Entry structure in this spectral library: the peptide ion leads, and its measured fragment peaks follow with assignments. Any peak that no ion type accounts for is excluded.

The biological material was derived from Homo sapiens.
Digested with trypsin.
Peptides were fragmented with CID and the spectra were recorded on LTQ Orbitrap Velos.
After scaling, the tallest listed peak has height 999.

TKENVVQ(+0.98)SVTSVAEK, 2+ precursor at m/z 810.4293
325.151   21 "int(ENV-H2O)";
341.182   40 "b3-H2O";
343.161   32 "int(ENV)";
347.192   88 "y3";
359.192   70 "b3";
446.261   39 "y4";
471.256   24 "int(KENV)";
473.235   24 "b4";
533.293   93 "y5";
544.310   37 "a5";
554.295   44 "b5-H2O";
555.277   84 "b5-NH3";
572.304   186 "b5";
634.341   203 "y6";
643.379   27 "a6";
653.362   27 "b6-H2O";
654.348   48 "b6-NH3";
671.372   175 "b6";
733.409   111 "y7";
759.904   74 "y14^2+";
782.404   41 "b7-H2O";
800.415   47 "b7";
820.441   253 "y8";
869.432   16 "b8-H2O";
887.446   40 "b8";
931.473   73 "y9-H2O";
949.483   640 "y9";
968.506   28 "b9-H2O";
986.514   82 "b9";
1030.544   29 "y10-H2O";
1048.551   999 "y10";
1087.561   44 "b10";
1147.619   149 "y11";
1174.586   24 "b11";
1255.647   29 "b12-H2O";
1261.663   235 "y12";
1273.664   59 "b12";
1326.694   16 "b13-H2O";
1344.693   40 "b13";
1372.698   38 "y13-H2O";
1373.688   43 "y13-NH3";
1390.706   319 "y13";
1473.744   47 "b14"
Confidence: 99%

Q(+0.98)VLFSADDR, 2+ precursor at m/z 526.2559
175.119   13 "y1";
201.123   59 "a2";
211.108   23 "b2-H2O";
229.118   50 "b2";
233.165   15 "int(LF-CO)";
261.160   13 "int(LF)";
290.145   62 "y2";
324.191   176 "b3-H2O";
342.201   38 "b3";
355.659   38 "y6^2+";
403.195   49 "y7-H2O^2+";
405.172   105 "y3";
412.200   132 "y7^2+";
419.227   22 "int(LFSA)";
461.276   16 "a4";
471.260   337 "b4-H2O";
476.210   201 "y4";
489.274   43 "b4";
545.230   31 "y5-H2O";
558.293   90 "b5-H2O";
563.242   999 "y5";
576.302   15 "b5";
629.332   15 "b6-H2O";
647.345   13 "b6";
710.309   428 "y6";
762.365   26 "b7";
823.393   247 "y7";
904.453   13 "y8-H2O"
Confidence: 99%

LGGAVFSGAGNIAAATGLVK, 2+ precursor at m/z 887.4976
398.244   161 "b5";
588.375   192 "y6";
659.407   191 "y7";
689.372   106 "b8";
730.444   400 "y8";
843.523   176 "y9";
878.487   176 "parent-H2O^2+";
1014.594   686 "y11";
1044.550   170 "b12";
1085.631   208 "y12";
1142.656   753 "y13";
1186.621   155 "b14";
1229.687   999 "y14";
1358.700   104 "b16";
1376.758   683 "y15"
Confidence: 99%